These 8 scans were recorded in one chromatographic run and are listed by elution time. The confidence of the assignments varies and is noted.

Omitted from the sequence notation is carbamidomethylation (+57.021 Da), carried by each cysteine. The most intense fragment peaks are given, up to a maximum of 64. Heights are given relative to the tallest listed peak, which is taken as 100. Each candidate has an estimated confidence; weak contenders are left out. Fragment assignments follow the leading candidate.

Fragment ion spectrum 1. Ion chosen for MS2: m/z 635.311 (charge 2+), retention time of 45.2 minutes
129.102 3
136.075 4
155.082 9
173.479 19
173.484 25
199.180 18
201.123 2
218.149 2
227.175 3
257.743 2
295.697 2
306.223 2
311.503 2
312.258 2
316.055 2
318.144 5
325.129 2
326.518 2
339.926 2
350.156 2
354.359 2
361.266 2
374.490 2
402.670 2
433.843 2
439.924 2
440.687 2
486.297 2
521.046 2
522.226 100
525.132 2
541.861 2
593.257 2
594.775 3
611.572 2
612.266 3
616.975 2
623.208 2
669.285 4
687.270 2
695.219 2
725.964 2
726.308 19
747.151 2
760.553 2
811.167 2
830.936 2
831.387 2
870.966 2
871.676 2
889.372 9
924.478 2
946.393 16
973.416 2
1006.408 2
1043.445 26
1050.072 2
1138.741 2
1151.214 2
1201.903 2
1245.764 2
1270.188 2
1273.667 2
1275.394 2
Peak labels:
218.149: y2
612.266: y6
669.285: y7
726.308: y8
889.372: y9
946.393: y10
1043.445: y11
522.226: y11++
227.175: b2
129.102: y1-H2O
201.123: y2-NH3
199.180: a2
155.082: int(PG)
318.144: int(PGY)
136.075: imm. Y
Candidates, best first:
1. IIPGYGGGM[Dioxidation]SSAK (prob. 0.85)
Explained intensity: 62%
Organism: Chlamydomonas reinhardtii

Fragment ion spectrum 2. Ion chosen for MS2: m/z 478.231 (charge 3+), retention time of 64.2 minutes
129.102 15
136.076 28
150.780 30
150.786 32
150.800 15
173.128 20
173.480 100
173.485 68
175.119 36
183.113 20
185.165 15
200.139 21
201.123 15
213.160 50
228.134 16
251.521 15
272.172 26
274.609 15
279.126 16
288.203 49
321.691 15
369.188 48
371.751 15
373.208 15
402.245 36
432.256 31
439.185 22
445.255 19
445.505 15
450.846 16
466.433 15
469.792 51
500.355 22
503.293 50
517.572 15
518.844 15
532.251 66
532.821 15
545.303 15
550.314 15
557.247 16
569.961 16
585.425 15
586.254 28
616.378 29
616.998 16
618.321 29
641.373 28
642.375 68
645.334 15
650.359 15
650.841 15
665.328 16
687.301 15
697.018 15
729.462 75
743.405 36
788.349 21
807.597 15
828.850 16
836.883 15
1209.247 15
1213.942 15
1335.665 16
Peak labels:
439.185: y3
586.254: y4
687.301: y5
788.349: y6
369.188: b3
532.251: b4
645.334: b5
129.102: y1-H2O
136.076: imm. Y
Candidates, best first:
1. RPDYITTFM[Dioxidation]EK (prob. 0.40)

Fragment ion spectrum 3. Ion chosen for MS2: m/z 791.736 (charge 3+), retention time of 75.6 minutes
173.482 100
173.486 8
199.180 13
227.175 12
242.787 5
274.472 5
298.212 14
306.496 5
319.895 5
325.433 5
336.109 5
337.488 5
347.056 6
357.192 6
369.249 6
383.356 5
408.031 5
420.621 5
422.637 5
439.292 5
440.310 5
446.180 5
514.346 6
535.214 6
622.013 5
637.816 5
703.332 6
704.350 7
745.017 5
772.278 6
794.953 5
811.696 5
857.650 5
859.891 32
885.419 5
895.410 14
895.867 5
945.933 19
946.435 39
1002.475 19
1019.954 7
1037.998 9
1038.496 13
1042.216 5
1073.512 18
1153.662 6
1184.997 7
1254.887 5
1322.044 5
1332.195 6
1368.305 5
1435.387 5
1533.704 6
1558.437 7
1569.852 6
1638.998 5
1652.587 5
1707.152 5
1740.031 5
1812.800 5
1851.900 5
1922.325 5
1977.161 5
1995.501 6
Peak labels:
704.350: y7
1533.704: y15
859.891: y18++
895.410: y19++
945.933: y20++
1002.475: y21++
1037.998: y22++
1073.512: y23++
227.175: b2
298.212: b3
369.249: b4
446.180: y4-NH3
199.180: a2
946.435: y20++ 13C
1038.496: y22++ 13C
Candidates, best first:
1. LLAALTAGGAEGEGKEEAAAVCAGR picked at isotope +1 (prob. 0.90)
Explained intensity: 38%
Organism: Chlamydomonas reinhardtii

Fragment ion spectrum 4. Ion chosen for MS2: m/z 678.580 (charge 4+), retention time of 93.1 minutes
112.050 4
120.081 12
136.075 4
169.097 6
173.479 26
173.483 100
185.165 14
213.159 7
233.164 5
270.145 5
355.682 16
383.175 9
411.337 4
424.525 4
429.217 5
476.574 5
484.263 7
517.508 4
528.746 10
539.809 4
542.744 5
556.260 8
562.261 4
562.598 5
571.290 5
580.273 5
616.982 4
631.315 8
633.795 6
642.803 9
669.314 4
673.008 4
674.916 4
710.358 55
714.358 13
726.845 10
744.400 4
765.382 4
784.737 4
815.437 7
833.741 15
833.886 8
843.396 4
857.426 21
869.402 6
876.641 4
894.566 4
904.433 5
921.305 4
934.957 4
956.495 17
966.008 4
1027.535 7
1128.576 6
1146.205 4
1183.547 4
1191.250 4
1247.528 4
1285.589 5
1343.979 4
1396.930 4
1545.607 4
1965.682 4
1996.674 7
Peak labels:
484.263: y4
710.358: y6
355.682: y6++
857.426: y7
429.217: y7++
956.495: y8
1027.535: y9
1128.576: y10
714.358: y13++
476.574: y13+++
542.744: b11++
1183.547: b12
642.803: b13++
726.845: b15++
633.795: b13-H2O++
833.886: b17-H2O++
869.402: b18-H2O++
904.433: parent+++
270.145: int(TPA)
571.290: int(PAMTAV)
120.081: imm. F
Candidates, best first:
1. VGQQN[Deamidated]GHASGFVTPAMTAVFPEAHTR (prob. 0.80)

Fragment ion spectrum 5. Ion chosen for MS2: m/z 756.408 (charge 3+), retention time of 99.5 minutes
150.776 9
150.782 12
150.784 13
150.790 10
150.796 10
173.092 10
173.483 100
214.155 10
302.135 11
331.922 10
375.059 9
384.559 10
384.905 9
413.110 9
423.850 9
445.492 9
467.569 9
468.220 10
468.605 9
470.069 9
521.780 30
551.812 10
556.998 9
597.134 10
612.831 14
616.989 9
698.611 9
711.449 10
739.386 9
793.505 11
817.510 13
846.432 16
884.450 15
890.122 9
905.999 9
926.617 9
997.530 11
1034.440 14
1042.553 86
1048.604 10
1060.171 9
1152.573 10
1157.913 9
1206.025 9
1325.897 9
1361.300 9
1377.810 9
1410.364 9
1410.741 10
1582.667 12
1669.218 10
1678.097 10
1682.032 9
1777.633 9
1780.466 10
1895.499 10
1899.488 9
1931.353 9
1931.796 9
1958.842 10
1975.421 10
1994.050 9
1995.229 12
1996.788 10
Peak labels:
846.432: y7
1042.553: y9
521.780: y9++
173.092: b2
302.135: b3
884.450: b10
997.530: b11
Candidates, best first:
1. TAELAAQAAGLQVPVQTAEELR picked at isotope +1 (prob. 0.90)
Explained intensity: 21%
Organism: Chlamydomonas reinhardtii

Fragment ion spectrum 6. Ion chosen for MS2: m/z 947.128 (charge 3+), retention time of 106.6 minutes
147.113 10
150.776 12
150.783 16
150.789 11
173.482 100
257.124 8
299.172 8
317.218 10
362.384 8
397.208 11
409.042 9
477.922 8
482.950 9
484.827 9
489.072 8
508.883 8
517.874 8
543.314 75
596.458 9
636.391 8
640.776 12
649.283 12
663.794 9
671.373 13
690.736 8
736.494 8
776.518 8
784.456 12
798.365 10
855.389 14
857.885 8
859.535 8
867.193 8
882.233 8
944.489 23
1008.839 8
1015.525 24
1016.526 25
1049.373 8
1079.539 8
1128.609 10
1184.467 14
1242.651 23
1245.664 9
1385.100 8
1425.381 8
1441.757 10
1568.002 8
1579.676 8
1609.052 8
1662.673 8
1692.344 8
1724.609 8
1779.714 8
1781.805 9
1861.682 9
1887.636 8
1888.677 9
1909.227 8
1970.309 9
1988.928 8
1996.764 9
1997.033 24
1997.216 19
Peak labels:
147.113: y1
317.218: y3
543.314: y5
671.373: y6
784.456: y7
944.489: y8
1015.525: y9
1128.609: y10
1242.651: y12
1441.757: y14
1184.467: b11
257.124: int(QAG)
299.172: int(VQA)
397.208: int(PEGL)
1016.526: y9 13C
Candidates, best first:
1. VMTTCFN[Deamidated]GASNIVQAGGLACLQPEGLK picked at isotope +2 (prob. 0.75)
2. VMTTCFNGASN[Deamidated]IVQAGGLACLQPEGLK picked at isotope +2 (prob. 0.15)
Organism: Chlamydomonas reinhardtii

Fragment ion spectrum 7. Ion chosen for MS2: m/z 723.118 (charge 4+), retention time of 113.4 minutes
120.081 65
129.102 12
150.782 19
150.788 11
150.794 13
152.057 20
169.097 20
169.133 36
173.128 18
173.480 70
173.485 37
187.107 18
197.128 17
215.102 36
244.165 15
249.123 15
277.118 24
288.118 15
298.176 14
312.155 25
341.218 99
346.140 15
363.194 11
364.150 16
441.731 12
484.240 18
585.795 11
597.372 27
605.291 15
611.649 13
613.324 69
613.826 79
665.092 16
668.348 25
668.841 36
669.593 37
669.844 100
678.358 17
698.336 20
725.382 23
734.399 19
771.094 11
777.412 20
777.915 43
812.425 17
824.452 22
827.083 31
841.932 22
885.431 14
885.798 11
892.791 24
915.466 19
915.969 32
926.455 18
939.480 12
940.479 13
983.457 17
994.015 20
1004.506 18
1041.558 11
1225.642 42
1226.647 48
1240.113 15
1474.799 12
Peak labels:
244.165: y2
341.218: y3
597.372: y6
1041.558: y10
1225.642: y12
613.324: y12++
777.412: y15++
926.455: y17++
1004.506: y19++
1240.113: y24++
827.083: y24+++
669.593: y26++++
215.102: b2
312.155: b3
698.336: b7
939.480: b10
129.102: y1-H2O
668.348: y13-H2O++
668.841: y13-NH3++
725.382: y14-NH3++
187.107: a2
288.118: int(TGE)
298.176: int(PVT)
484.240: int(PVTGE)
120.081: imm. F
613.826: y12++ 13C
669.844: y26++++ 13C
940.479: b10 13C
1226.647: y12 13C
Candidates, best first:
1. VDPVTGEIAGVFESIQPSDTDLGAKPPK + a sodium ion in place of a proton (+21.982 Da) (site open) (prob. 0.40)

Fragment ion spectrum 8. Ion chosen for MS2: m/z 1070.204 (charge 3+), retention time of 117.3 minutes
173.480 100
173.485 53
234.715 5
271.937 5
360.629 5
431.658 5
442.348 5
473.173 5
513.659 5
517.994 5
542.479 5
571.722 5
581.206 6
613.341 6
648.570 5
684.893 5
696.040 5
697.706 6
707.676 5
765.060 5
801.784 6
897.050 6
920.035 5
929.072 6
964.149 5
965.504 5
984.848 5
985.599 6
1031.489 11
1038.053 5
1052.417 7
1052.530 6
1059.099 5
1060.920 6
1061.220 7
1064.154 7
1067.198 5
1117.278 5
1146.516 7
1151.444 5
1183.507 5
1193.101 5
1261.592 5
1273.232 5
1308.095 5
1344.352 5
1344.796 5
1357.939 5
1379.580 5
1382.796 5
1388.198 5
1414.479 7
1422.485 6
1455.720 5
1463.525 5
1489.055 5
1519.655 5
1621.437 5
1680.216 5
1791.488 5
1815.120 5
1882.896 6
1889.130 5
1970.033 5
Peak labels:
1031.489: y9
1146.516: y10
965.504: b10
1052.530: b11
Candidates, best first:
1. QPAAQAIDGLSPVLESAATQLDGPWQTAESR picked at isotope +1 (prob. 0.60)

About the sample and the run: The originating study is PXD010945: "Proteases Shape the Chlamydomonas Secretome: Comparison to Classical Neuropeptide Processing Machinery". The origin of the sample is Chlamydomonas reinhardtii. Conditions of this sample: material: soluble secretome of mating gametes; extract: SDS-PAGE gel slice, tryptic digest. Digest: trypsin. Acquired on Orbitrap Fusion with HCD.